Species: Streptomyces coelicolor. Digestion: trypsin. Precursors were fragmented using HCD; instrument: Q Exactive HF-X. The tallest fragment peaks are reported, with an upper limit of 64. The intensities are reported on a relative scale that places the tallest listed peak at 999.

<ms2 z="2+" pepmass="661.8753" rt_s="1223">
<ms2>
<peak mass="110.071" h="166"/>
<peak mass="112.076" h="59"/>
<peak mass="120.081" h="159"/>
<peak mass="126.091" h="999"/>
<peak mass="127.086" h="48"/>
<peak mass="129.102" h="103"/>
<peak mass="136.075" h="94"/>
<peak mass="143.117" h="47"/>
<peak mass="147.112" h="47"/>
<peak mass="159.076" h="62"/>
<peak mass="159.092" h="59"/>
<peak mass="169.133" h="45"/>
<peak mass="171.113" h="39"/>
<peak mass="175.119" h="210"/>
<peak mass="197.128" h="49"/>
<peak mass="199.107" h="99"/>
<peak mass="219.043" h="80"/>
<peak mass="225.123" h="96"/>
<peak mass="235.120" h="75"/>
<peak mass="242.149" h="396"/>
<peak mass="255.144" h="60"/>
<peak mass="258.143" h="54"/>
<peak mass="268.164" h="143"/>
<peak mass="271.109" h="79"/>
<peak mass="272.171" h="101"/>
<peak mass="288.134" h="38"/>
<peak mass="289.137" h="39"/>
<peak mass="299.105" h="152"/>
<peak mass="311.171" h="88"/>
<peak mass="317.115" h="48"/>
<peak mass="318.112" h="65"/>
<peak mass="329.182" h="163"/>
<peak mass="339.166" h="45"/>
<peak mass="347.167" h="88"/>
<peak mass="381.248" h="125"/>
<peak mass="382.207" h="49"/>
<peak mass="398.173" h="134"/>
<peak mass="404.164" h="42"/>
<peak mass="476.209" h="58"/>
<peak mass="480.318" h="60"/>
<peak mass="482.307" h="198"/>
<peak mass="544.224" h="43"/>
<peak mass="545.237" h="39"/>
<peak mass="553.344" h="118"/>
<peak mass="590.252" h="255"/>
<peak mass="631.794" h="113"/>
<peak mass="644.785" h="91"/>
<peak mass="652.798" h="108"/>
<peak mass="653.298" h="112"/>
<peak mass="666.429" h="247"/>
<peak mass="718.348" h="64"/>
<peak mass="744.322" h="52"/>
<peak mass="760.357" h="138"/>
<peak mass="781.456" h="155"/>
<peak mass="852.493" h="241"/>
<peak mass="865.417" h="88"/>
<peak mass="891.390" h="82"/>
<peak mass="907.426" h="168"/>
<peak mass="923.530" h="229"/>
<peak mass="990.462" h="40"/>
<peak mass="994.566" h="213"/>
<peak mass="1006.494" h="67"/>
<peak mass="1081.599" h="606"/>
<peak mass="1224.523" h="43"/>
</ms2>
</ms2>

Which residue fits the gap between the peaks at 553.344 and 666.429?
Observed 113.085, residue mass 113.084, matched to leucine or isoleucine (L/I).

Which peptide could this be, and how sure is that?
#1 AK(ac)SAAADLAPLPR (confident)

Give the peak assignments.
[(126.09, "immonium K(ac)-NH3"), (143.12, "immonium K(ac)"), (175.12, "y1+"), (225.12, "b2-NH3+"), (242.15, "b2+"), (255.14, "y2-NH3+"), (272.17, "y2+"), (311.17, "b3-H2O+"), (329.18, "b3+"), (382.21, "b4-H2O+"), (482.31, "y4+"), (553.34, "y5+"), (666.43, "y6+"), (781.46, "y7+"), (852.49, "y8+"), (923.53, "y9+"), (994.57, "y10+"), (1081.60, "y11+")]

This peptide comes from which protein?
Gamma-glutamyl phosphate reductase (proA, Q9RDK1), residues 20 to 32.

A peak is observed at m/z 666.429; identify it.
m/z 666.429 is labelled y6+, which refers to the last 6 residues (LAPLPR), charge 1+.

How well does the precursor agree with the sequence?
By calculation the m/z is 661.8750, which means an error of +0.5 ppm.

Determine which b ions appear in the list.
b2 and b3.